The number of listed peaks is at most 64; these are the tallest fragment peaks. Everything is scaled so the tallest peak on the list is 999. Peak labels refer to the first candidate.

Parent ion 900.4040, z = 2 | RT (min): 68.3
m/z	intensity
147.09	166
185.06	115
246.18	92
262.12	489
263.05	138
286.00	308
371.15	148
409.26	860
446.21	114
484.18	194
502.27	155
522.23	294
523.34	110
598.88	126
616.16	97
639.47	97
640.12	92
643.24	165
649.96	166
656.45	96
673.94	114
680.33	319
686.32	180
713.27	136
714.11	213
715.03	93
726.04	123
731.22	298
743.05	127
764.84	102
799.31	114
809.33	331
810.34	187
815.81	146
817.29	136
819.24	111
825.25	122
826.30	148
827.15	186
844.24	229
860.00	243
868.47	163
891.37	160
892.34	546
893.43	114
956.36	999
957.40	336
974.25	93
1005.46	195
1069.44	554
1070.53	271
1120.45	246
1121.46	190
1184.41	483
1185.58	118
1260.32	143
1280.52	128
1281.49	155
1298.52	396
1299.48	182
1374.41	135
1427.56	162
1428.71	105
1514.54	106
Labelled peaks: y1 +K = 147.09 | y2 +D = 262.12 | y3 +F = 409.26 | y4 +I = 522.23 | y6 +GT = 680.33 | y7 +E = 809.33 | y8 +M[Oxidation] = 956.36 | y9 +I = 1069.44 | y10 +D = 1184.41 | y11 +N = 1298.52 | y11^2 = 649.96 | y12 +E = 1427.56 | y13 +S = 1514.54 | b3 +LGD = 286.00 | b5 +SE = 502.27 | b6 +N = 616.16 | b7 +D = 731.22 | b8 +I = 844.24 | b10 +M[Oxidation]E = 1120.45 | y11-18 = 1280.52 | y11-17 = 1281.49 | b5-18 = 484.18 | b7-18 = 713.27 | b8-18 = 826.30 | b9-17 = 974.25 | precursor-18^2 = 891.37 | precursor-17^2 = 892.34 | y4+i = 523.34 | y7+i = 810.34 | y8+i = 957.40 | y9+i = 1070.53 | b10+i = 1121.46 | y10+i = 1185.58 | y11+i = 1299.48 | y12+i = 1428.71
Best candidate: LGDSENDIM[Oxidation]EGTIFDK
Conf.: 99%
Other possibilities: none found
Chemical formula: C75H118N18O31S | Intensity explained: 71% | Order not fixed by the main ion series: L1-D3, G11-T12

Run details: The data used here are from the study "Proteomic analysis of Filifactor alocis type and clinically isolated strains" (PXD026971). Material from Filifactor alocis was analysed. Experimental condition: material: cells; medium: fastidious anaerobe agar; time: 3 days; extract: tryptic digest (PreOmics iST). The protein sample was treated with trypsin for digestion. Which instrument and fragmentation? Orbitrap Fusion and HCD. Fragments were measured at unit resolution, so match them within 0.5 m/z.